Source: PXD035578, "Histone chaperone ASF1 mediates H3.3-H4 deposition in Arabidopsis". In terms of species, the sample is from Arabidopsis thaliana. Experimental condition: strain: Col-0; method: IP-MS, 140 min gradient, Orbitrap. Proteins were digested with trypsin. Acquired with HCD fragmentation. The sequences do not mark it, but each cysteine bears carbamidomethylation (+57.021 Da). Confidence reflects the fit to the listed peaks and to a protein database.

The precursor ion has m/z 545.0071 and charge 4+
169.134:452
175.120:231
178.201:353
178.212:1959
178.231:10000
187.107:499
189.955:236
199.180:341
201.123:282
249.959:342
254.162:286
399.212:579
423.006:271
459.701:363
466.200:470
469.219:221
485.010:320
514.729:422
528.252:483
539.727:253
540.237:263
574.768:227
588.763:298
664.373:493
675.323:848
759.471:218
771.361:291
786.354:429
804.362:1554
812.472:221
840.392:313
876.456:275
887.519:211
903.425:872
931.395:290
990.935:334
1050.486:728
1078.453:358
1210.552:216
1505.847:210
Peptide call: VPPRPPCYCFVEFEHSR
Certainty: firm, 99%
Formula: C98H141N27O26S2; Precursor error: +0.5 ppm; Intensity explained: 26%; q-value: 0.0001; Residues whose order the peaks leave open: V1-P2, P3-Y8, H15-S16
Fragment ions: 169.13 a2; 175.12 y1; 399.21 y3; 528.25 y4; 675.32 y5; 771.36 internal PRPPCY; 786.35 y6-H2O; 804.36 y6; 903.43 y7; 990.94 y15++; 1050.49 y8; 1210.55 y9